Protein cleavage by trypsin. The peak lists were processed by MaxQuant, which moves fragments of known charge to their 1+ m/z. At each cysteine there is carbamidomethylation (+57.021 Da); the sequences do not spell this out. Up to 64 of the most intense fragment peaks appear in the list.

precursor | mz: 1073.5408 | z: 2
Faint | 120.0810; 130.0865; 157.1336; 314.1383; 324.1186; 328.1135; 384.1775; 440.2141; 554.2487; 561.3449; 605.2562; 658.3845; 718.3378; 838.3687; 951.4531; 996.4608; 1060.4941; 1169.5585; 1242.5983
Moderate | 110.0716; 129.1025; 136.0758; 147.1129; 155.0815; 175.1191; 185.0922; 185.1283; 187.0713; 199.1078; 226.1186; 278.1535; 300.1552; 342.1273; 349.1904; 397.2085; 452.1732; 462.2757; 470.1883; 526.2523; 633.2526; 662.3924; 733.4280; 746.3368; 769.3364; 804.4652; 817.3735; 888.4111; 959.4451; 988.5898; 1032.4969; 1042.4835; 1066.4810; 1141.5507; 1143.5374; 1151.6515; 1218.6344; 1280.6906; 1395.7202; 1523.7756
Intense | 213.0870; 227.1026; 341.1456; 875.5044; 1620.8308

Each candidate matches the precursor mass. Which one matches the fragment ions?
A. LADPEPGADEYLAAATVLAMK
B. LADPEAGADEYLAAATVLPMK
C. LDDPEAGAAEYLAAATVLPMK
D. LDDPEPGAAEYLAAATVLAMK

Answer: A, LADPEPGADEYLAAATVLAMK. Series b and y, matched ions: 19 for A, 7 for B, 3 for C and 12 for D.

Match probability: 0.99
Annotated peaks:
  129.1025 y1-H2O
  130.0865 y1-NH3
  136.0758 Imm-Y
  147.1129 y1
  155.0815 int(PG)
  157.1336 a2
  185.0922 int(DP-CO)
  185.1283 b2
  187.0713 int(AD)
  199.1078 int(PE-CO)
  213.0870 int(DP)
  226.1186 int(PGA)
  227.1026 int(PE)
  278.1535 y2
  300.1552 b3
  324.1186 int(DPE-H2O)
  341.1456 int(PGAD)
  342.1273 int(DPE)
  349.1904 y3
  397.2085 b4
  462.2757 y4
  470.1883 int(PGADE)
  526.2523 b5
  561.3449 y5
  633.2526 int(PGADEY)
  662.3924 y6
  733.4280 y7
  804.4652 y8
  875.5044 y9
  988.5898 y10
  1151.6515 y11
  1280.6906 y12
  1395.7202 y13
  1523.7756 y15
  1620.8308 y16